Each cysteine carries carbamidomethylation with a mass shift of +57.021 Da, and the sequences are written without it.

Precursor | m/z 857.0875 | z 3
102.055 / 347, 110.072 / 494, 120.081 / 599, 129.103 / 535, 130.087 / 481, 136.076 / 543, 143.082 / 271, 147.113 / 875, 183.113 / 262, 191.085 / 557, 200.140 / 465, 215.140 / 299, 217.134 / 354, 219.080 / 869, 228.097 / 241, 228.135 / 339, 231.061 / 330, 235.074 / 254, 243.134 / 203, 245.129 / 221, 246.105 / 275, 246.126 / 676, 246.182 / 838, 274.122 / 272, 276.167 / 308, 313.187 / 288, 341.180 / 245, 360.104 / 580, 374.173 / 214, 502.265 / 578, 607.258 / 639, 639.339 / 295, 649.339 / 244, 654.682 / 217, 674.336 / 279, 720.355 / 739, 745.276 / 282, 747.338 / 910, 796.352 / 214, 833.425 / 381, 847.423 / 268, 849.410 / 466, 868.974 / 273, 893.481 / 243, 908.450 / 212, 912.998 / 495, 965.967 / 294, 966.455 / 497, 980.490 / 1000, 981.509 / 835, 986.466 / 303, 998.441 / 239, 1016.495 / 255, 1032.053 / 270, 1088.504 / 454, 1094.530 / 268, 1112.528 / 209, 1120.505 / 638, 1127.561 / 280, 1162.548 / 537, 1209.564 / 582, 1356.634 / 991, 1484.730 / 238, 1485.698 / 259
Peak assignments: y1 (147.113), y2 (246.182), y5 (639.339), y8 (966.455), y15^2 (912.998), y16^2 (981.509), y17^2 (1032.053), b2 (231.061), b3 (360.104), b6 (745.276), b15^2 (908.450), b16^2 (965.967), b17^2 (1016.495), b19^2 (1162.548), y1-H2O (129.103), y1-NH3 (130.087), immonium E (102.055), immonium H (110.072), immonium F (120.081), immonium Y (136.076)
Candidate sequences:
* DDEFTHLYTLIVRPDN[Deamidated]TYEVK [0.98]
Modified residues: deamidation on N16 | Precursor mass error: +0.9 ppm | Intensity explained: 35% | Bonds covered: 11 of 20 | Precursor neutral mass: 2568.241 Da | Residues the ladder does not order: L7-R13, P14-D15, Y18-E19

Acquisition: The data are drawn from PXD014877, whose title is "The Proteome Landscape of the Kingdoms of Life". Conditions of this sample: organism: Gallus gallus; fraction: high-pH fraction 7. The sample was digested using trypsin. Note that the data were acquired on Q Exactive with HCD fragmentation.